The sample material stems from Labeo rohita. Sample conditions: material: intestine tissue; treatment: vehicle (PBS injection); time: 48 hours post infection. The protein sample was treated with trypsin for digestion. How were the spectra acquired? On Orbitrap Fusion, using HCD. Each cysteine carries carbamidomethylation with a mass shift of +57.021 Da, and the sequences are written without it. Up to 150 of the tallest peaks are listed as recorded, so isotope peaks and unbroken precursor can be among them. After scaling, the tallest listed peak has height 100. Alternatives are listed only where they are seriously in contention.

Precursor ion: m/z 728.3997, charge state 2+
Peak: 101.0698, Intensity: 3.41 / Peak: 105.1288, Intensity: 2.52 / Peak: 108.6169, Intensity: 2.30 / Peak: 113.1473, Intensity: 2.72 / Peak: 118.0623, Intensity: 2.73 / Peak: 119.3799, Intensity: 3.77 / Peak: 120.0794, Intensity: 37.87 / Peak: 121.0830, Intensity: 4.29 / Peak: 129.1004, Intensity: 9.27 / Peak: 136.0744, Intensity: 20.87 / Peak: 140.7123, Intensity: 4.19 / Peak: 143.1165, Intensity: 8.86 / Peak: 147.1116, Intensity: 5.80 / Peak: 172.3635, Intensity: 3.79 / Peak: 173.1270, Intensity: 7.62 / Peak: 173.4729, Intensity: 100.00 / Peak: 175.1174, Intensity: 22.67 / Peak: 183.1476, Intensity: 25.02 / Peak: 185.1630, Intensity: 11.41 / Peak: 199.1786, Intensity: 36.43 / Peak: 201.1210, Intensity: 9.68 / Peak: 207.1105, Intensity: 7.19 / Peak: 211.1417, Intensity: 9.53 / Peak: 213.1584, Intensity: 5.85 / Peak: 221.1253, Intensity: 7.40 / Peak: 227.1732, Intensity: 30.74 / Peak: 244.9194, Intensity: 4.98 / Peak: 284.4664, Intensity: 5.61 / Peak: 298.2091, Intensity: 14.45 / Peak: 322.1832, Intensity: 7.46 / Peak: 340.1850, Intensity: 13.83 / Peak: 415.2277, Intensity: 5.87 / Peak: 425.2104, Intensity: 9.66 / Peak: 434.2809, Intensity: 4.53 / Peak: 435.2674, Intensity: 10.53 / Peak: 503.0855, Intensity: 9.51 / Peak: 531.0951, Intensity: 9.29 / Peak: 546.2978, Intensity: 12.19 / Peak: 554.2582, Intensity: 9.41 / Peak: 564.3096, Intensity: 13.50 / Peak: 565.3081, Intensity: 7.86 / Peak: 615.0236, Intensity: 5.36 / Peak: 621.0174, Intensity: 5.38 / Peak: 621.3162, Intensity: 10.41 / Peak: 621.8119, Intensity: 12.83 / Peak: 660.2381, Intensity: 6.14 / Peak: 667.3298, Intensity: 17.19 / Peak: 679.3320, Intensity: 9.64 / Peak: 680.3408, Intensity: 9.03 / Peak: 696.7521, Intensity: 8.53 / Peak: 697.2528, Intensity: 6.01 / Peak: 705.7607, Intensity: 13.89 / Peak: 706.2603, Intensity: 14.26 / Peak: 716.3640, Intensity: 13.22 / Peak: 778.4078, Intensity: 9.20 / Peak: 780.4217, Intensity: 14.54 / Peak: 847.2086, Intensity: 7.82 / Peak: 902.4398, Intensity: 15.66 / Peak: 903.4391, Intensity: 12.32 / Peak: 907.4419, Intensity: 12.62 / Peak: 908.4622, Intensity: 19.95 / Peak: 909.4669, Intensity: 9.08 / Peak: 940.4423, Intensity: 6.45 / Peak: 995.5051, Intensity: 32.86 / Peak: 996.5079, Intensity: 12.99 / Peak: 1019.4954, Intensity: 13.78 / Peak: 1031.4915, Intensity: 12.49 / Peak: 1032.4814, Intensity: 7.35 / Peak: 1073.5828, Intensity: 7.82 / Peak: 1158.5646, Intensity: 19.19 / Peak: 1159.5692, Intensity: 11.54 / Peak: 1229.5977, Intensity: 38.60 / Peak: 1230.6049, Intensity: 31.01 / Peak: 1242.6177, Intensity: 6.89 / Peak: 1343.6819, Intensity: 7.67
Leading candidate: ILAYSQLLESYR
Confidence: confident
Not ruled out: none in contention
Calculated monoisotopic mass: 1454.7769 Da | Share of listed intensity explained: 34% | Backbone bonds with an ion: 8 of 11 | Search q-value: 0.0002 | Measured neutral mass: 1454.785 Da | Order taken from the database: S5-Q6, S10-Y11
Interpreted peaks: immonium Q at 101.0698, immonium Y at 136.0744, y1 at 175.1174, a2 at 199.1786, b2 at 227.1732, b3 at 298.2091, y3 at 425.2104, y4 at 554.2582, y5 at 667.3298, y6 at 780.4217, y8 at 995.5051, y8 M+1 at 996.5079, y9 at 1158.5646, y9 M+1 at 1159.5692, y10 at 1229.5977, y10 M+1 at 1230.6049